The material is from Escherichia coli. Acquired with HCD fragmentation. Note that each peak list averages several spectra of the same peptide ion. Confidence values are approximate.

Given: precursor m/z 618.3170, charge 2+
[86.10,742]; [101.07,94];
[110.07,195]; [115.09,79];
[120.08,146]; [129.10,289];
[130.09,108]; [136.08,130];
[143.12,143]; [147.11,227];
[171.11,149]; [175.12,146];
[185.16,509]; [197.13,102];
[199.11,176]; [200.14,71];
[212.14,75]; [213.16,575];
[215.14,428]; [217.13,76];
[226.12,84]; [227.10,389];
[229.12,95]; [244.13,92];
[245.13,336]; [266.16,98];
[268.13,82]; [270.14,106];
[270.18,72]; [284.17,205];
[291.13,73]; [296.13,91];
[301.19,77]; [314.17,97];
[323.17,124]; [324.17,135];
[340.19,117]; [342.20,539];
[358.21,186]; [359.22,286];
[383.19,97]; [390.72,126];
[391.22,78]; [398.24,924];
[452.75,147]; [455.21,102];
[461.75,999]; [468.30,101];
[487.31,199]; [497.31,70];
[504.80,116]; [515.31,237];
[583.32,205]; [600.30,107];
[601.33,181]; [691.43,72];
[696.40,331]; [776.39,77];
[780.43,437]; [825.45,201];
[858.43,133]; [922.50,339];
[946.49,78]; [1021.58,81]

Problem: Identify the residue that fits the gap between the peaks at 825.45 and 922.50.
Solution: Gap of 97.05 observed, consistent with residue mass 97.05 for proline (P).

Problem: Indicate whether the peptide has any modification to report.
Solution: Yes, modified as follows: cyclisation to pyroglutamate on E1.

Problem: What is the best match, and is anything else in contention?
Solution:
1) E[Glu->pyro-Glu]TTPELDALHK (confident, 99%)

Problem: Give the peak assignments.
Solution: y8++ 461.75 | imm. L/I 86.10 | y8 922.50 | y6 696.40 | y1-H2O 129.10 | y1 147.11 | y5 583.32 | y2 284.17 | y7 825.45 | imm. H 110.07 | y8-H2O++ 452.75 | y6-NH3++ 340.19 | y1-NH3 130.09 | internal PELD 455.21 | y4 468.30 | y2-H2O 266.16 | b3-H2O 296.13

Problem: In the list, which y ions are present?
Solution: y1, y2, y4, y5, y6, y7 and y8.